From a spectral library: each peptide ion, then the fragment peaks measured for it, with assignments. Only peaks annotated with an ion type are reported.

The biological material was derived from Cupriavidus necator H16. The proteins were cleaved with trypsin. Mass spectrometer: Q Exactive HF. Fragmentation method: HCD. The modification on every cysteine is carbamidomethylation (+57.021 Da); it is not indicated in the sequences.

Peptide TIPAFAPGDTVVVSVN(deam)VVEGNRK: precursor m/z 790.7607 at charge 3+
169.097 | 38% (internal PA)
187.144 | 48% (a2)
191.118 | 4% (internal AF-CO)
197.129 | 7% (b2-H2O)
201.124 | 6% (internal TV)
215.139 | 11% (b2)
219.113 | 5% (internal AF)
229.118 | 5% (internal VE)
270.109 | 7% (internal PGD)
284.197 | 4% (a3)
316.165 | 43% (internal PAF)
387.203 | 30% (internal PAFA)
401.232 | 12% (y7²⁺)
458.746 | 8% (y8²⁺)
470.224 | 7% (internal PGDTV)
474.278 | 10% (y4)
551.797 | 5% (y10²⁺)
569.293 | 11% (internal PGDTVV)
603.321 | 10% (y5)
702.389 | 16% (y6)
719.382 | 18% (y21³⁺)
801.457 | 25% (y7)
885.473 | 100% (y17²⁺)
916.485 | 52% (y8)
920.992 | 24% (y18²⁺)
994.526 | 27% (y19²⁺)
1015.554 | 14% (y9)
1030.044 | 9% (y20²⁺)
1030.549 | 15% (y20²⁺ isotope)
1078.571 | 23% (y21²⁺)
1102.586 | 37% (y10)
1201.654 | 24% (y11)
1300.723 | 16% (y12)
1769.942 | 10% (y17)
Match confidence: 99%

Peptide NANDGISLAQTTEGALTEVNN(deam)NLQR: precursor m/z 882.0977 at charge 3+
186.087 | 23% (b2)
530.305 | 58% (y4)
568.235 | 19% (b6-NH3)
585.260 | 32% (b6)
645.332 | 38% (y5)
742.349 | 13% (y6-NH3)
759.377 | 100% (y6)
785.377 | 13% (b8)
858.443 | 70% (y7)
984.469 | 13% (b10)
987.489 | 55% (y8)
1088.539 | 86% (y9)
1201.617 | 28% (y10)
1329.681 | 25% (y12)
Match confidence: 95%

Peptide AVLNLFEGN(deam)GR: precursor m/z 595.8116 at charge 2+
84.045 | 3% (E-H2O immonium)
86.097 | 100% (L/I immonium)
87.056 | 3% (N immonium)
102.055 | 4% (E immonium)
120.081 | 6% (F immonium)
143.118 | 32% (a2)
171.113 | 30% (b2)
175.119 | 18% (y1)
187.071 | 5% (internal EG)
200.139 | 6% (internal LN-CO)
213.160 | 3% (internal VL)
228.134 | 20% (internal LN)
232.141 | 36% (y2)
284.197 | 7% (b3)
341.219 | 5% (internal LNL)
388.187 | 6% (y7-H2O²⁺)
398.240 | 7% (b4)
404.189 | 13% (y4)
533.232 | 19% (y5)
680.300 | 35% (y6)
793.384 | 15% (y7)
907.426 | 19% (y8)
1020.510 | 13% (y9)
Match confidence: 99%